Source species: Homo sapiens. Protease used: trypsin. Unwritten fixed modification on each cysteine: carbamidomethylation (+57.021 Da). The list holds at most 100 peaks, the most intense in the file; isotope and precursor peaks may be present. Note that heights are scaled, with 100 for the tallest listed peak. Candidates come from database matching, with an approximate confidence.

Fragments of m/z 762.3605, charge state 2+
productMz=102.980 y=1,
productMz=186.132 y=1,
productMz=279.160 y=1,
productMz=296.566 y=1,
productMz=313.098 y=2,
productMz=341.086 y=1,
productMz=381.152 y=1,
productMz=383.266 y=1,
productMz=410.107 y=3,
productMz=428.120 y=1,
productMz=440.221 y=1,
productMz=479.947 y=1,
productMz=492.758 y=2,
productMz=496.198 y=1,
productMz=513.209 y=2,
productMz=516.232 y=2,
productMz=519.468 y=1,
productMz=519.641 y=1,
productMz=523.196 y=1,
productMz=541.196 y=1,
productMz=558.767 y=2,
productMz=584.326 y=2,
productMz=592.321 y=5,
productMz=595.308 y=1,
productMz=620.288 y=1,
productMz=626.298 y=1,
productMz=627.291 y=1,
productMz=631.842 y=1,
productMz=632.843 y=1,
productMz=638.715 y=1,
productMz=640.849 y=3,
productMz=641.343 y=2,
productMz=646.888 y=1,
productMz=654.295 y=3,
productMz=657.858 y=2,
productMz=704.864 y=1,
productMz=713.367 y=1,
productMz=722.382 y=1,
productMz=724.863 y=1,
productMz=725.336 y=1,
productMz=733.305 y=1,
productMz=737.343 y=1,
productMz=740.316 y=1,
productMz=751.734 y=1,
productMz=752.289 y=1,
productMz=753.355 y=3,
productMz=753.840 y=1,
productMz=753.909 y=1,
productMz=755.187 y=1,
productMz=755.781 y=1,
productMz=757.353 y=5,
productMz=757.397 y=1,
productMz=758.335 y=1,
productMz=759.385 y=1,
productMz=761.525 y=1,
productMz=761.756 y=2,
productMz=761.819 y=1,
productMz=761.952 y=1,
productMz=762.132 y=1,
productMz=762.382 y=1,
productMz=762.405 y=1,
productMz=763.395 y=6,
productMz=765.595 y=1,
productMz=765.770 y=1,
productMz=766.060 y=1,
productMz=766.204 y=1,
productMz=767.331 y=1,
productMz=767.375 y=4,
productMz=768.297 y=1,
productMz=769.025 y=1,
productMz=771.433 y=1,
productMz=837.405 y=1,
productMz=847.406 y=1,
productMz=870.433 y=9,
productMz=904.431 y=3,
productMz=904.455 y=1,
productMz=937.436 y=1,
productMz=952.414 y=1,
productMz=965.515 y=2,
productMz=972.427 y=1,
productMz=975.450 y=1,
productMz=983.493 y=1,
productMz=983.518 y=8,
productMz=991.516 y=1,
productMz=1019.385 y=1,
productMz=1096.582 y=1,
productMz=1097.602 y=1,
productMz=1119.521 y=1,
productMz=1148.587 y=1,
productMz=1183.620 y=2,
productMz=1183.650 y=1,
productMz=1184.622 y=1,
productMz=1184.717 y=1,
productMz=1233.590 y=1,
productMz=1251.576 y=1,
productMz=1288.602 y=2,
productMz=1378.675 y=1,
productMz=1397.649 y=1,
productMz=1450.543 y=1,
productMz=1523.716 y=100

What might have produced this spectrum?
Y(ph)PSLLLHSQEEK
Probability correct: 99%
Lower-ranked matches: nothing close

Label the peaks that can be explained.
313.098 a2 | 341.086 b2 | 410.107 b3-H2O | 428.120 b3 | 513.209 a4 | 516.232 y4-NH3 | 523.196 b4-H2O | 541.196 b4 | 592.321 y10²⁺ | 620.288 y5 | 626.298 a5 | 631.842 y11-H2O²⁺ | 640.849 y11²⁺ | 654.295 b5 | 713.367 p-H3PO4²⁺ | 740.316 y6-NH3 | 753.355 p-H2O²⁺ | 753.840 p-NH3²⁺ | 757.353 y6 | 767.375 b6 | 870.433 y7 | 904.431 b7 | 965.515 y8-H2O | 983.518 y8 | 1096.582 y9 | 1119.521 b9 | 1183.620 y10 | 1184.622 y10+i | 1523.716 p